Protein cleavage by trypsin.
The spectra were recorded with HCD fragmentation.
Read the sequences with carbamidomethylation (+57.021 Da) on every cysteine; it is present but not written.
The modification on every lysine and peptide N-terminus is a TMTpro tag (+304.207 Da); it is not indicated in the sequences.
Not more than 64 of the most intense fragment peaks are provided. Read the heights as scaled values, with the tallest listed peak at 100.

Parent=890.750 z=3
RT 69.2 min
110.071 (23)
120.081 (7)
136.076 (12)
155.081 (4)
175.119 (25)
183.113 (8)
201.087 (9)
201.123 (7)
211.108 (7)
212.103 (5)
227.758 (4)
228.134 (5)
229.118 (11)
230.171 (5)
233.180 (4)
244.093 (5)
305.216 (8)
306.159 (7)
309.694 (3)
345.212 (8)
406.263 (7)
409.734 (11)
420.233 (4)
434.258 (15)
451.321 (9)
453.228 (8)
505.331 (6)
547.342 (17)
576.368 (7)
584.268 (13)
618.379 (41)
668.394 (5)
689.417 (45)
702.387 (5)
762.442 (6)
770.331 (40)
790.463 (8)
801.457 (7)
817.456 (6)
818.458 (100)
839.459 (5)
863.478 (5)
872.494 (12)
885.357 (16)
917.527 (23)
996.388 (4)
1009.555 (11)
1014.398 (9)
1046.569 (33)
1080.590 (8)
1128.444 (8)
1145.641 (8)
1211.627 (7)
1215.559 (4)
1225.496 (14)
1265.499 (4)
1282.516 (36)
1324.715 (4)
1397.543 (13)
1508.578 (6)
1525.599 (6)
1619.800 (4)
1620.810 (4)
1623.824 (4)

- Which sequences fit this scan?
  ELAAEVEVQDGPNEDGEMFMR [confident, 99%]

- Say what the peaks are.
  - 120.08: F immonium
- 155.08: internal GP
- 175.12: y1
- 201.09: internal AE
- 201.12: internal EV-CO
- 211.11: internal EV-H2O
- 212.10: internal PN
- 228.13: internal VQ
- 229.12: internal EV
- 244.09: internal QD
- 305.22: intact tag
- 306.16: y2
- 406.26: a1
- 434.26: b1
- 453.23: y3
- 547.34: b2
- 584.27: y4
- 618.38: b3
- 689.42: b4
- 770.33: y6
- 790.46: a5
- 818.46: b5
- 885.36: y7
- 917.53: b6
- 996.39: y8-H2O
- 1014.40: y8
- 1046.57: b7
- 1128.44: y9
- 1145.64: b8
- 1225.50: y10
- 1265.50: y11-NH3
- 1282.52: y11
- 1397.54: y12
- 1508.58: y13-NH3
- 1525.60: y13

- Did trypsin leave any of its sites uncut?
  None were missed.

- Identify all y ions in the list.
  y1, y2, y3, y4, y6, y7, y8, y9, y10, y11, y12 and y13.

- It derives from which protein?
  Cytochrome c1, heme protein, mitochondrial (CYC1, P08574), residues 147 to 167.

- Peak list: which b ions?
  b1, b2, b3, b4, b5, b6, b7 and b8.